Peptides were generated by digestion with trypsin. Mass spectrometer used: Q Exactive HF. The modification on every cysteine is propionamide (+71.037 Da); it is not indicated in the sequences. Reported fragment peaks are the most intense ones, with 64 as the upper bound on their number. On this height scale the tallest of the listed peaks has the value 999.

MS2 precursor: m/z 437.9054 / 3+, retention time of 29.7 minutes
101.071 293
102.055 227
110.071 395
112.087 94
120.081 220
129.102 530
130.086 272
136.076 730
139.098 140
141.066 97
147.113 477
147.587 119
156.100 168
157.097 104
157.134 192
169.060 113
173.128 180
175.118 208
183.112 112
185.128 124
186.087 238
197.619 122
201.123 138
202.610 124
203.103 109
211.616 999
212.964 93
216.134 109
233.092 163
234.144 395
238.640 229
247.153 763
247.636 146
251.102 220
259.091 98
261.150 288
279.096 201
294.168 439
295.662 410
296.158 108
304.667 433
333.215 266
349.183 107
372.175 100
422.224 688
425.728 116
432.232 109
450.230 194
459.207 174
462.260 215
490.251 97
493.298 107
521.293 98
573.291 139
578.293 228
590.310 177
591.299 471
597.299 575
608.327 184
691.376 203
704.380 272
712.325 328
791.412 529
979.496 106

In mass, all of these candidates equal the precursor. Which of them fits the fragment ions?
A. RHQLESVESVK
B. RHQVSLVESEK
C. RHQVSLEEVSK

Final answer: C, RHQVSLEEVSK.

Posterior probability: 99%
Peak labels: 147.11: y1; 234.14: y2; 333.22: y3; 462.26: y4; 591.30: y5; 296.16: y5++; 704.38: y6; 791.41: y7; 294.17: b2; 147.59: b2++; 422.22: b3; 211.62: b3++; 521.29: b4; 261.15: b4++; 608.33: b5; 304.67: b5++; 425.73: b7++; 979.50: b8; 490.25: b8++; 129.10: y1-H2O; 130.09: y1-NH3; 216.13: y2-H2O; 573.29: y5-H2O; 202.61: b3-H2O++; 203.10: b3-NH3++; 590.31: b5-H2O; 295.66: b5-H2O++; 493.30: a4; 432.23: prec-NH3+++; 173.13: internal SL-CO; 183.11: internal SL-H2O; 201.12: internal SL; 259.09: internal EE; 372.18: internal LEE; 459.21: internal SLEE; 101.07: Q immonium; 102.06: E immonium; 110.07: H immonium; 112.09: R-NH3 immonium
Probably co-isolated: YDFTSSR/2 at m/z 438.20, with 175.12: y1; 279.10: b2; 349.18: y3; 450.23: y4; 597.30: y5; 712.33: y6